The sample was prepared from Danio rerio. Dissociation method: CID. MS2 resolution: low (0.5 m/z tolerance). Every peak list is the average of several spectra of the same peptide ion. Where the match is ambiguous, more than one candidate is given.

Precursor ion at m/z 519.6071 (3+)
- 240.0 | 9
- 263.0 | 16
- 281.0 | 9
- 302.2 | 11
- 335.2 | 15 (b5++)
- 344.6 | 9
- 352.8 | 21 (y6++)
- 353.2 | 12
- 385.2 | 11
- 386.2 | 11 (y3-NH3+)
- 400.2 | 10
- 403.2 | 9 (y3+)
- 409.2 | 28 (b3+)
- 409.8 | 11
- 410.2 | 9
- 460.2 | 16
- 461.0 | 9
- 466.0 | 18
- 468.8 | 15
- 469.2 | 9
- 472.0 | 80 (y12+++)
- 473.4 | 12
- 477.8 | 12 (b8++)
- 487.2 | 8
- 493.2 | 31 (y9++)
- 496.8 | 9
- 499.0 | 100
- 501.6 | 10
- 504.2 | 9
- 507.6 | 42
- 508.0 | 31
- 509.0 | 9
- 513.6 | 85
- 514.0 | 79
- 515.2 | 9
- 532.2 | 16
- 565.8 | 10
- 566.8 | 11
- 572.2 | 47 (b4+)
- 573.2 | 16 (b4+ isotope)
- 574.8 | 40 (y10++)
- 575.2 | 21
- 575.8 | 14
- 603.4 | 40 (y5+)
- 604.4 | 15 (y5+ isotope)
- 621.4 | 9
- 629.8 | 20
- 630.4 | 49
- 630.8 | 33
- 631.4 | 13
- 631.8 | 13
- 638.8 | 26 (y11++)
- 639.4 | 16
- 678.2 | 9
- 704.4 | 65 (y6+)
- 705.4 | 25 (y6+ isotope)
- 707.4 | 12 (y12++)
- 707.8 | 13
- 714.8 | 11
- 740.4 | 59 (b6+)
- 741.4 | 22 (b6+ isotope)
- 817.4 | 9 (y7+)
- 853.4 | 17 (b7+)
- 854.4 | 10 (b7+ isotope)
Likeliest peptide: [Acetyl]-THQYPALTAEQKK
Confidence: very high, 99%
Competing matches: n/a
Mods: acetylation on the N-terminus; Elemental formula: C69H109N19O22; Monoisotopic mass: 1555.7995 Da; Intensity explained: 42%; Backbone bonds with an ion: 9 of 12; Protein: Fructose-bisphosphate aldolase C-B (aldocb, Q8JH70); Stretches of unproven order: A9-E10, Q11-K13